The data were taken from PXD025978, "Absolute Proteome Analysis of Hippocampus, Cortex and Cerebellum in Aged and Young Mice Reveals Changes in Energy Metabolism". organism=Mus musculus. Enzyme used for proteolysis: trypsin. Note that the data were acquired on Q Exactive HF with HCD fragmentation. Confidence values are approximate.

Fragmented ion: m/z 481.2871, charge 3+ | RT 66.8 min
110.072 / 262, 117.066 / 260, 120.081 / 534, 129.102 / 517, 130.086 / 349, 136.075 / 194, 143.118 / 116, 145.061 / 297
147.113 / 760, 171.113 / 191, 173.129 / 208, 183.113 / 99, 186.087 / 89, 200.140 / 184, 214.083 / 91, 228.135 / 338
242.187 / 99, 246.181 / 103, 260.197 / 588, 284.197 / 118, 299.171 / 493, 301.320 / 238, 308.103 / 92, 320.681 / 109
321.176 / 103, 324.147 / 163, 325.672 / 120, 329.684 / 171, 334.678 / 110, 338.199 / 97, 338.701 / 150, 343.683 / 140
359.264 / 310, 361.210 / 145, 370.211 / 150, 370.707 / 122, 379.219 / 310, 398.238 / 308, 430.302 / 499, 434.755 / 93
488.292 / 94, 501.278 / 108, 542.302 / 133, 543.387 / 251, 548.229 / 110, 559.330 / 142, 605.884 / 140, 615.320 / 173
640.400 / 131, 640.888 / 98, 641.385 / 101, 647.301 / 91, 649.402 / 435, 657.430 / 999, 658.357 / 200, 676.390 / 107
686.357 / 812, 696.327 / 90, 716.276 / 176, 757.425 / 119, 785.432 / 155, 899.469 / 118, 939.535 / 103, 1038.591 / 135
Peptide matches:
1. GSSLRNAVNLAVLK: 99%
Molecular formula: C62H112N20O19; Theoretical neutral mass: 1440.8413 Da; Protein: Glutamate receptor B (Q9QXM4); Species: Mus musculus; Order not fixed by the main ion series: G1-S2, L4-R5
Peak annotations:
y6	657.430
b7	686.357
y1	147.113
y2	260.197
y1-H2O	129.102
y4	430.302
int(NLA)	299.171
y12++	649.402
y1-NH3	130.086
int(NL)	228.135
y3	359.264
int(AVNL)	398.238
b2	145.061
a2	117.066
y5	543.387
int(AV)	171.113
int(NL-CO)	200.140
b6	615.320
b8	785.432
y11++	605.884
b7++	343.683
b11++	542.302
y6-NH3	640.400
int(LAV)	284.197
b9	899.469
int(AV-CO)	143.118
b7-H2O++	334.678
b5	501.278
y12-NH3++ 13C	641.385
y2-H2O	242.187
y12-NH3++	640.888
b3-H2O	214.083
int(NA)	186.087